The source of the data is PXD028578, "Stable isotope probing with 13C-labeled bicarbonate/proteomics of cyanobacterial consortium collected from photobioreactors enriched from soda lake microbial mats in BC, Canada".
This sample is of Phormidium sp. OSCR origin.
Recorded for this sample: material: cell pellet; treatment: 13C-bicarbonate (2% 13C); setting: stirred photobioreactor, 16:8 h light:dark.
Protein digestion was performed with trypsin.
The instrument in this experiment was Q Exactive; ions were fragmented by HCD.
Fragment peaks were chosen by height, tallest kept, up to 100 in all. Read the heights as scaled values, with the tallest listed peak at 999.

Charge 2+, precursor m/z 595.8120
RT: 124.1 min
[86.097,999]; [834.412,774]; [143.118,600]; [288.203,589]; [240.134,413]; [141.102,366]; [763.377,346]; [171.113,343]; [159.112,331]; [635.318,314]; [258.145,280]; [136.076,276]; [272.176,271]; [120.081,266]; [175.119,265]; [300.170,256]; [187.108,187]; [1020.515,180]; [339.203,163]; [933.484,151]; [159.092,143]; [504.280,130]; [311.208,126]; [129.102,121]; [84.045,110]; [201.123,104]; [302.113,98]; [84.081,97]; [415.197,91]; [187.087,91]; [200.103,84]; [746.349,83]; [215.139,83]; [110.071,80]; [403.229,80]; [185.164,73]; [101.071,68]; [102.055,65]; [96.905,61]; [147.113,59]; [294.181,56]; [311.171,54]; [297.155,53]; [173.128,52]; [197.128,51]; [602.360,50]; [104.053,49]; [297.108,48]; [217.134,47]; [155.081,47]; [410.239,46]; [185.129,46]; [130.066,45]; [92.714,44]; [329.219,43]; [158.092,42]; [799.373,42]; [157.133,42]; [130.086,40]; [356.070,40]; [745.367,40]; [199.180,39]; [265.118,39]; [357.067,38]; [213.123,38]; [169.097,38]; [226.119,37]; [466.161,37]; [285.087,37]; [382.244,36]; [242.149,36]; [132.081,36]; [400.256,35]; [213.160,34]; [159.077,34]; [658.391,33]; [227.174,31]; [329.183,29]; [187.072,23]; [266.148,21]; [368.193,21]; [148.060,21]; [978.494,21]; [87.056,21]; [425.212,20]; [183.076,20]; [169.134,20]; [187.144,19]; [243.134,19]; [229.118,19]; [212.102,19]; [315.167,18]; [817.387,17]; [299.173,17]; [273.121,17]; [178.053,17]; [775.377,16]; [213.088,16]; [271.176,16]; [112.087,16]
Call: GLSVAQMTDLR
Estimated confidence: near certain, 99%
Elemental formula: C49H87N15O17S; Calculated monoisotopic mass: 1189.6125 Da; Share of listed intensity explained: 62%
Peak assignments: Imm-Q-17 at 84.045, Imm-L/I at 86.097, Imm-Q at 101.071, Imm-M at 104.053, Imm-R-17 at 112.087, a2 at 143.118, y1-17 at 158.092, internal-SV-28 at 159.112, internal-SV-18 at 169.097, b2 at 171.113, internal-LS-28 at 173.128, y1 at 175.119, internal-SV at 187.108, internal-AQ at 200.103, internal-LS at 201.123, internal-DL at 229.118, b3-18 at 240.134, b3 at 258.145, y2-17 at 271.176, y2 at 288.203, internal-VAQ at 299.173, b4-18 at 339.203, y3 at 403.229, b5-18 at 410.239, y4 at 504.280, y5 at 635.318, y6-18 at 745.367, y6-17 at 746.349, y6 at 763.377, y7-17 at 817.387, y7 at 834.412, y8 at 933.484, y9 at 1020.515